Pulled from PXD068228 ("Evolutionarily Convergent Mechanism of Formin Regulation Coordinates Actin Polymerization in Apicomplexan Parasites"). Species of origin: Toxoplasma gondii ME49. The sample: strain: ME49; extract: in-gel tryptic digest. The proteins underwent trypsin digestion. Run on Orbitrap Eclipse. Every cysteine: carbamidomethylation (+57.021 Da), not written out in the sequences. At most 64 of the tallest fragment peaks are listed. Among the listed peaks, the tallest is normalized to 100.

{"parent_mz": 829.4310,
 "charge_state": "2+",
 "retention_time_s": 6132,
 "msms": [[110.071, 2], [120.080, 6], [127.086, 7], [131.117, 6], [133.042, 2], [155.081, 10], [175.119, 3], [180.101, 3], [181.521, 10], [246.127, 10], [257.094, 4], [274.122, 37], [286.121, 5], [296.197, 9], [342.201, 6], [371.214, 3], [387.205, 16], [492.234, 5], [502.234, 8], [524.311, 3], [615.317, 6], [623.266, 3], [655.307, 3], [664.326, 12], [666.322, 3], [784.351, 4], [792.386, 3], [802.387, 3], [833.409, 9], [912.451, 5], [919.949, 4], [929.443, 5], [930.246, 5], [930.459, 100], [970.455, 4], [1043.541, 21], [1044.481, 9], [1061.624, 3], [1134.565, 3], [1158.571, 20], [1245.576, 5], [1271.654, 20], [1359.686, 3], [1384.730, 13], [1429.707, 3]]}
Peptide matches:
1. LCILDLPPLMSEEK (very strong)
Monoisotopic mass: 1656.8467 Da; Precursor mass error: +0.5 ppm; Intensity explained: 67%; Bond coverage: 8 of 13; Measured neutral mass: 1656.847 Da
Assigned peaks:
930.459  y_8
274.122  b_2
1043.541  y_9
1271.654  y_11
1158.571  y_10
387.205  b_3
1384.730  y_12
246.127  a_2
833.409  y_7
502.234  int(CILD)
615.317  b_5
342.201  int(ILD)
912.451  y_8-H2O
492.234  y_4
655.307  int(PPLMSE)
623.266  y_5
133.042  C(cam) immonium